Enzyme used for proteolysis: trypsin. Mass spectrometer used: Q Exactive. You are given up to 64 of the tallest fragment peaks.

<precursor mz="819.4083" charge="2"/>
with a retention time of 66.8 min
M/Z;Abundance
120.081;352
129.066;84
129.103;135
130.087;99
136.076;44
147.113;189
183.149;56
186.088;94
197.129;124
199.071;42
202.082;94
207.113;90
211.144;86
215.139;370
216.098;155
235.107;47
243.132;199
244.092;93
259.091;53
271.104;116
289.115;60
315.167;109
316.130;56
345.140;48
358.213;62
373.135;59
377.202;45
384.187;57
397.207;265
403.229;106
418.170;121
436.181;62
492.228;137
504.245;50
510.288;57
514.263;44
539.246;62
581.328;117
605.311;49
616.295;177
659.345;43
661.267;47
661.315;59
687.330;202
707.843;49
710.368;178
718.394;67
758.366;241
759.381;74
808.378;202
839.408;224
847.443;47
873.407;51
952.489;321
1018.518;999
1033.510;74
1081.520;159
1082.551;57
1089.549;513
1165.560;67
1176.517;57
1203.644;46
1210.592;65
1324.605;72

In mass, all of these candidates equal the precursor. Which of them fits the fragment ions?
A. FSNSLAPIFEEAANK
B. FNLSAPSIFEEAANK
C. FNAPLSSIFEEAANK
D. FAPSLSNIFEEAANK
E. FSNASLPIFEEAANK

A.

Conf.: 90%
Fragment matches: 1018.518: y9, 1089.549: y10, 120.081: F immonium, 808.378: y7, 687.330: internal PIFEEA, 147.113: y1, 616.295: internal PIFEE, 129.103: y1-H2O, 418.170: b4-H2O, 271.104: internal SNS-H2O, 315.167: y3-NH3, 403.229: y4, 130.087: y1-NH3, 207.113: a2, 358.213: internal PIF, 436.181: b4, 289.115: internal SNS, 661.315: y6, 235.107: b2, 514.263: y5-H2O